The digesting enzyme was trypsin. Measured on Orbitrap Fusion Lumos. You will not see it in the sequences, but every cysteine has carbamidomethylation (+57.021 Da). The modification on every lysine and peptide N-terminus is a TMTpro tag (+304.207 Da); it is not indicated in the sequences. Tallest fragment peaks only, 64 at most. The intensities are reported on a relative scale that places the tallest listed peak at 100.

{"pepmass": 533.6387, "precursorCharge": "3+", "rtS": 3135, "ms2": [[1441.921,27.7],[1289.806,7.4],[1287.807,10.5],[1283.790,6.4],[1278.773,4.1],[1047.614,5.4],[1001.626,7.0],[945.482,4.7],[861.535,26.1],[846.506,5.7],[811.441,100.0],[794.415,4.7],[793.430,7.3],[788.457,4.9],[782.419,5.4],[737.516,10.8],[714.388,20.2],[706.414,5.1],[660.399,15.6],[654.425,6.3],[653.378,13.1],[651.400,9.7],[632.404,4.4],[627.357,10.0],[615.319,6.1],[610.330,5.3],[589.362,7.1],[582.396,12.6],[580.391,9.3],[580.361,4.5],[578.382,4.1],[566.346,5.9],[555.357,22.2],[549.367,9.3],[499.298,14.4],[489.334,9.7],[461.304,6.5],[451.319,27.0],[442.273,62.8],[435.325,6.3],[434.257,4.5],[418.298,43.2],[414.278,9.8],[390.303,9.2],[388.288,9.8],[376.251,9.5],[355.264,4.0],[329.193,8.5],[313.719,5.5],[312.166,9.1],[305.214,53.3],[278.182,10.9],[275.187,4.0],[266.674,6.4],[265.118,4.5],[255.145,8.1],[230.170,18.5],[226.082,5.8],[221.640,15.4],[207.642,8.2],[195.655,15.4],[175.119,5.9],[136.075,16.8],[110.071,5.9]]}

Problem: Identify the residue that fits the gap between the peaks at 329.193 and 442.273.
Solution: Between the peaks lies a gap of 113.080, matching leucine or isoleucine (L/I), for which the residue mass is 113.084.

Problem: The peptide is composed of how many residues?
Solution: Number of residues: 12.

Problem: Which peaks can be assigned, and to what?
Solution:
  175.119 y(1)
  221.640 y(4)++
  255.145 y(2)-NH3
  305.214 intact tag
  312.166 y(3)-NH3
  329.193 y(3)
  390.303 a(1)
  418.298 b(1)
  442.273 y(4)
  499.298 y(5)
  610.330 y(6)-NH3
  627.357 y(6)
  632.404 a(3)
  660.399 b(3)
  714.388 y(7)
  788.457 b(4)
  793.430 y(8)-H2O
  794.415 y(8)-NH3
  811.441 y(8)

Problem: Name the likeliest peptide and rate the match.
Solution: LNQQPSQGLGPR
How sure: probable, 90%

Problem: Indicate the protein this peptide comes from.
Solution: Guanine nucleotide-binding protein-like 1 (Gnl1, P36916), residues 63 to 74.

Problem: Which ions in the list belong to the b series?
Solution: b1, b3 and b4.